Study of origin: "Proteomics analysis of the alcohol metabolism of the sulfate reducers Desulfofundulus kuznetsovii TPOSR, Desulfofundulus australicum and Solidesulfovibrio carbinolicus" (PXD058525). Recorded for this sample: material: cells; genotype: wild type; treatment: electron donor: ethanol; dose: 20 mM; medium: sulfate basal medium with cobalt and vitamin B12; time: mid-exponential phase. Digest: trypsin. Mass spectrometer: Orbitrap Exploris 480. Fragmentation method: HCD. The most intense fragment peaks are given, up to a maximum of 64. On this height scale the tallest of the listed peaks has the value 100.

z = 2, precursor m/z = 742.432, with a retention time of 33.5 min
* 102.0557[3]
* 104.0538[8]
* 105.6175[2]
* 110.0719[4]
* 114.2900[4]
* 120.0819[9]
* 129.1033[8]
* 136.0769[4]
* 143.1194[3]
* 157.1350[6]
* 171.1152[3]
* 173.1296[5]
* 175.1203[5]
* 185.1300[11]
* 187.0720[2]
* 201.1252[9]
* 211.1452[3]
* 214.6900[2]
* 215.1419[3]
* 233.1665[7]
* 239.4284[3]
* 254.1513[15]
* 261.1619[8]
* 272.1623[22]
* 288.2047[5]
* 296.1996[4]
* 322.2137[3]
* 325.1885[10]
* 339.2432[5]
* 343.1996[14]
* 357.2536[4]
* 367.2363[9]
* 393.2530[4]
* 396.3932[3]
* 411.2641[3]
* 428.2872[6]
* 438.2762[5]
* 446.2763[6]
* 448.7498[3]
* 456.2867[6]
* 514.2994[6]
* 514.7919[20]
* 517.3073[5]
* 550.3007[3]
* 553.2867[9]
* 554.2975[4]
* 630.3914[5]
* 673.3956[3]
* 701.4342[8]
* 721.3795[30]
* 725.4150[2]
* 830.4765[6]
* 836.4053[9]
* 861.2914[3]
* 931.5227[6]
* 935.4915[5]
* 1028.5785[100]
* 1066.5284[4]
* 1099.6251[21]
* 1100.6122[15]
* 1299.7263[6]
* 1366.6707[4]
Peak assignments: 102.0557 -> immonium E, 143.1194 -> int(AV-CO), 157.1350 -> a2, 171.1152 -> int(AV), 173.1296 -> int(LS-CO), 175.1203 -> y1, 185.1300 -> b2, 201.1252 -> int(LS), 254.1513 -> b3-H2O, 272.1623 -> b3, 343.1996 -> int(AAVT), 367.2363 -> b4-H2O, 428.2872 -> a5, 438.2762 -> b5-H2O, 446.2763 -> y4, 456.2867 -> b5, 514.7919 -> y10++, 517.3073 -> y5, 550.3007 -> y11++, 630.3914 -> y6, 701.4342 -> y7, 830.4765 -> y8, 931.5227 -> y9, 1028.5785 -> y10, 1099.6251 -> y11, 1299.7263 -> y13
Interpretation: ALSLAPTEALAAVTR - firm
Modified residues: none; Formula: C65H114N18O21; Monoisotopic mass: 1482.8406 Da; Intensity explained: 60%; Neutral mass: 1482.849 Da; Order not fixed by the main ion series: A1-L2, A12-T14